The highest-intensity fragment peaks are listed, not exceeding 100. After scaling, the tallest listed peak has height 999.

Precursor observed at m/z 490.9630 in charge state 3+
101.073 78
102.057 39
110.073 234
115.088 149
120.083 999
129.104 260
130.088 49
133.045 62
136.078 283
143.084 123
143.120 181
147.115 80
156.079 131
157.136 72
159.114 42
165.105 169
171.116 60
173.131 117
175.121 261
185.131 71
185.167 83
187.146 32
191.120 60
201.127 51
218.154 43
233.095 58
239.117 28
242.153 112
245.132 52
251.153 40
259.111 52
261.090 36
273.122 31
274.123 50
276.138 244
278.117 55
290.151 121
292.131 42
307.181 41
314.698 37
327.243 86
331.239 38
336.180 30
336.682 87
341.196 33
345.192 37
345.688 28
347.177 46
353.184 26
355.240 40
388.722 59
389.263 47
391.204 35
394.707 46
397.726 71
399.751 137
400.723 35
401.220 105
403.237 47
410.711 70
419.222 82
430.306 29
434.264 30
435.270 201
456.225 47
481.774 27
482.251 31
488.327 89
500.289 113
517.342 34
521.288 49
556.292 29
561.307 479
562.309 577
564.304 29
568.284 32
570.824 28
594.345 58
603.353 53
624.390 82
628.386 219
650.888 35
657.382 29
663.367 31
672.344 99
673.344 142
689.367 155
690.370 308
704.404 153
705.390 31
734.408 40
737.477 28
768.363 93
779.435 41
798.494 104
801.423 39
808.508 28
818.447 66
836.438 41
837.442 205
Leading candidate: AVLHNQALGHVLAK
Certainty: almost certain
Molecular formula: C66H111N21O17
Monoisotopic mass: 1469.8467 Da
Intensity explained: 21%
Backbone bonds with an ion: 9 of 13
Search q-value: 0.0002
Protein match: Ribonuclease HIII (rnhC, A0AAW8RFX8)
Species: Carnobacterium divergens
Observed mass: 1469.867 Da
Order taken from the database: A1-V2, H4-Q6, G9-H10
Peak assignments: imm Q = 101.07 | imm H = 110.07 | y1-H2O = 129.10 | y1-NH3 = 130.09 | a2 = 143.12 | y1 = 147.12 | b2 = 171.12 | y2-NH3 = 201.13 | y2 = 218.15 | y3 = 331.24 | y4 = 430.31 | b10^2 = 521.29 | b11-NH3^2 = 562.31 | b11^2 = 570.82 | y11^2 = 594.35 | y6 = 624.39 | y12^2 = 650.89 | b6 = 663.37 | b7 = 734.41 | y7 = 737.48 | y8 = 808.51
Further peaks fit a co-eluting peptide: LAGIKVPER [z=2] - y1 = 175.12 | b2 = 185.13 | b3 = 242.15 | b4 = 355.24 | y3 = 401.22 | y4 = 500.29 | y5 = 628.39 | y7 = 798.49

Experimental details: Proteolysis: trypsin. Acquired on Q Exactive HF-X with HCD.